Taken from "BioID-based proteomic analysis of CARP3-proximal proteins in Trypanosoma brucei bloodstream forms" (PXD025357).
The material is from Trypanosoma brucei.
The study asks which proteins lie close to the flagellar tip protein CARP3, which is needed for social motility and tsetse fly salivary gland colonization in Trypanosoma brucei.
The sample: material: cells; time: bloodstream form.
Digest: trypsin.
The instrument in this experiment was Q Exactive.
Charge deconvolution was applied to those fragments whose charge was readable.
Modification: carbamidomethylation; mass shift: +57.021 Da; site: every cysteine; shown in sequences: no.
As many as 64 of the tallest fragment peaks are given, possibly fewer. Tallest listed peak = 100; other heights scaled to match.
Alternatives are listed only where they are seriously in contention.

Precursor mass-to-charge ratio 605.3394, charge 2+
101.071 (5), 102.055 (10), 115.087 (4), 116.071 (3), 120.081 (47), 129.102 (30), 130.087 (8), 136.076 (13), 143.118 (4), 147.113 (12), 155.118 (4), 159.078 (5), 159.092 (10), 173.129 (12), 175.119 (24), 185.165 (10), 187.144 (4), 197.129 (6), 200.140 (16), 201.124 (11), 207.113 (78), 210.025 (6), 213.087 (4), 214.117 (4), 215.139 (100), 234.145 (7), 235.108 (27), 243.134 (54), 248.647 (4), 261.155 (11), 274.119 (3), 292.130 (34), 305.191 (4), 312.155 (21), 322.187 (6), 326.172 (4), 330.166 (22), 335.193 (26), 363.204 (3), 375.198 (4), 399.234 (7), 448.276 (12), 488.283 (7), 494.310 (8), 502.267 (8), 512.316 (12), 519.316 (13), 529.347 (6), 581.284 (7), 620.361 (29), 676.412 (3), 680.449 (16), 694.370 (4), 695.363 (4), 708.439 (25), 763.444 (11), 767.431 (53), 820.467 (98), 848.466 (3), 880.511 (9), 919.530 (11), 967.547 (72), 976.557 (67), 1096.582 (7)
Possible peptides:
#1 LESLFTALTSK 99%
Molecular formula: C55H92N12O18
Mass error: -0.8 ppm
Matched intensity: 48%
Cleavages seen: 10 of 10
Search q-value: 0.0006
Species: Trypanosoma brucei
Residues the ladder does not order: none
Fragment annotation:
147.113	y1 +K
234.145	y2 +S
335.193	y3 +T
448.276	y4 +L
519.316	y5 +A
620.361	y6 +T
767.431	y7 +F
880.511	y8 +L
967.547	y9 +S
1096.582	y10 +E
243.134	b2 +LE
330.166	b3 +S
129.102	y1-H2O
130.087	y1-NH3
312.155	b3-H2O
215.139	a2
173.129	int SL-CO
201.124	int SL
102.055	imm E
120.081	imm F